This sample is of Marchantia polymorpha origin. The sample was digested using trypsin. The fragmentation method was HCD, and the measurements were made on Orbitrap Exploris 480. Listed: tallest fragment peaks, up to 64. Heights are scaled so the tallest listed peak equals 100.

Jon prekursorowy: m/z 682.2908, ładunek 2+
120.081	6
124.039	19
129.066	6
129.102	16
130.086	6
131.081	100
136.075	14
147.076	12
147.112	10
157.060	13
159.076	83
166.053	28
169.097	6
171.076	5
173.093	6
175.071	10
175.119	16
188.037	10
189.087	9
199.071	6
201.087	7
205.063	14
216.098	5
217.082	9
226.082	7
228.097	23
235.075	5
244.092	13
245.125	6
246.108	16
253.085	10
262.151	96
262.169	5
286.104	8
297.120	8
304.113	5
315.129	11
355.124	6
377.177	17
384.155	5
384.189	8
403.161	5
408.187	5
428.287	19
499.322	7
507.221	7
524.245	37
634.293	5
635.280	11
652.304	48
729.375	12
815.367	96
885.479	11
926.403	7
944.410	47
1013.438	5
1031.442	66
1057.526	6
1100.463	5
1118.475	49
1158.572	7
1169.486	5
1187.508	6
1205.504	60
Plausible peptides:
1. SASSSEYQFDSR	99%
Formula: C56H82N16O24; Precursor error: -1.3 ppm; Share of listed intensity explained: 76%; Cleavages seen: 10 of 11; Species: Marchantia polymorpha
Fragment annotation: y1 at 175.119, y2 at 262.151, y3 at 377.177, y4 at 524.245, y5 at 652.304, y6 at 815.367, y6^2 at 408.187, y7 at 944.410, y8 at 1031.442, y9 at 1118.475, y10 at 1205.504, b2 at 159.076, b3 at 246.108, y2-NH3 at 245.125, y4-NH3 at 507.221, y5-H2O at 634.293, y5-NH3 at 635.280, y7-H2O at 926.403, y8-H2O at 1013.438, y9-H2O at 1100.463, b3-H2O at 228.097, b4-H2O at 315.129, a2 at 131.081, internal SS-CO at 147.076, internal SS-H2O at 157.060, internal SS at 175.071, internal SE-CO at 189.087, internal SE-H2O at 199.071, internal SE at 217.082, internal SSE-H2O at 286.104, internal SSE at 304.113, Imm-F at 120.081, Imm-Y at 136.075